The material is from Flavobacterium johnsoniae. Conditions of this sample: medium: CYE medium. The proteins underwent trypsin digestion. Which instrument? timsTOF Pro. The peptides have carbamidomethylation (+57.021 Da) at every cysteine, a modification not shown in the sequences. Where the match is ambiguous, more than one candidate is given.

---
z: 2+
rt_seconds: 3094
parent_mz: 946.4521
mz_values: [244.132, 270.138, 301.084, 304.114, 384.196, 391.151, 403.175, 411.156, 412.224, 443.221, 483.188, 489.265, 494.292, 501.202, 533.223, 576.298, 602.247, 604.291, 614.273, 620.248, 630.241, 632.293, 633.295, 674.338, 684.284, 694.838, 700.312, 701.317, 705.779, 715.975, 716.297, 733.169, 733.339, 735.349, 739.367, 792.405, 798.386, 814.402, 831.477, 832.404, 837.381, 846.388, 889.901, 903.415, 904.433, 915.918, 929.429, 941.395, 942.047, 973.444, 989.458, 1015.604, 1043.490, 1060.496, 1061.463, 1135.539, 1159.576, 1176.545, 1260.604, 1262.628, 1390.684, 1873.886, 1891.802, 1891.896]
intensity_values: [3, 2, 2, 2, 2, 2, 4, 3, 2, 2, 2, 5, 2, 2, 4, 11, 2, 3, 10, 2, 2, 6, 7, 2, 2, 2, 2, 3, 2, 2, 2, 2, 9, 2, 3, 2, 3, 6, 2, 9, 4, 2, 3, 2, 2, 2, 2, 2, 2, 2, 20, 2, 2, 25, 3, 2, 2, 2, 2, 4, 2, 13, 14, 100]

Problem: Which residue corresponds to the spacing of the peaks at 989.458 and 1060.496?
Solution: The distance between the peaks is 71.038, which fits the residue mass of alanine (A), 71.037.

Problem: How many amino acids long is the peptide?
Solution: 17 residues long.

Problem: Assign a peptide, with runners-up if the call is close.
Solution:
1. ISSDTQTVASYYSLDNK, probability 99%

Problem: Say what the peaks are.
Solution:
m/z 1891.896: prec
m/z 1060.496: y9
m/z 989.458: y8
m/z 576.298: y5
m/z 614.273: b6-H2O
m/z 832.404: b8
m/z 733.339: b7
m/z 632.293: b6
m/z 814.402: b8-H2O
m/z 489.265: y4
m/z 837.381: y15-H2O 2+
m/z 403.175: b4
m/z 739.367: y6
m/z 889.901: y16 2+
m/z 244.132: y2-NH3
m/z 604.291: a6
m/z 1159.576: y10
m/z 846.388: y15 2+
m/z 1260.604: y11
m/z 694.838: y12 2+
m/z 973.444: b10-NH3
m/z 1135.539: b11-H2O
m/z 716.297: b7-NH3
m/z 304.114: internal-SDT

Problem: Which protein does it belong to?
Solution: DUF1349 domain-containing protein (BKM63_02180, A0A1J7CWR2), residues 183 to 199; number of other genes with the same peptide: 1.

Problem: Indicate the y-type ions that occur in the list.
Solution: y4, y5, y6, y8, y9, y10, y11, y12, y15 and y16.

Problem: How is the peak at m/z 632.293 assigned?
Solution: You are looking at b6 at m/z 632.293, which corresponds to the first 6 residues (ISSDTQ), charge 1+.

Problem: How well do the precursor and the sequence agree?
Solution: The computed m/z is 946.4496; the error is therefore +2.6 ppm.